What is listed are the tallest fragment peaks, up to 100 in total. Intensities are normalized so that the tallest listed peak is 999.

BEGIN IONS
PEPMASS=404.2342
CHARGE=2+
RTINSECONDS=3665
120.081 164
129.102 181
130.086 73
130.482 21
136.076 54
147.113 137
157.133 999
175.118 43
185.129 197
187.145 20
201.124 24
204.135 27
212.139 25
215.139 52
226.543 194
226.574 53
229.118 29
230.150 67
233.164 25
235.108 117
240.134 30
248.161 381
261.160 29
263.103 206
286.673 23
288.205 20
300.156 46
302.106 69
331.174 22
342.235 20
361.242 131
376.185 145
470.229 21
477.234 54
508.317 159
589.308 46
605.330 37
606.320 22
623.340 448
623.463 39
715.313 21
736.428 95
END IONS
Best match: ALDFLTK
Estimated probability: 0.99
Mods: none; Formula: C38H62N8O11; Mass error: +0.1 ppm; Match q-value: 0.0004; Observed mass: 806.454 Da; Specificity: one end was not made by the enzyme
Fragment annotation: 120.08 is Imm-F | 129.10 is y1-H2O | 130.09 is y1-NH3 | 147.11 is y1 | 157.13 is a2 | 185.13 is b2 | 187.15 is internal LT-CO | 201.12 is internal LD-CO | 215.14 is internal LT | 229.12 is internal LD | 230.15 is y2-H2O | 233.16 is internal FL-CO | 235.11 is internal DF-CO | 248.16 is y2 | 261.16 is internal FL | 263.10 is internal DF | 300.16 is b3 | 361.24 is y3 | 376.19 is internal LDF | 477.23 is internal DFLT | 508.32 is y4 | 605.33 is y5-H2O | 606.32 is y5-NH3 | 623.34 is y5 | 736.43 is y6

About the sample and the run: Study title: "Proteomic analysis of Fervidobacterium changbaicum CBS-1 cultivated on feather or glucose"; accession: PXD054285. Derived from Fervidobacterium changbaicum. Recorded for this sample: strain: CBS-1; genome: CP026721. For digestion, trypsin was used. Tandem mass spectra were obtained on Orbitrap Exploris 480.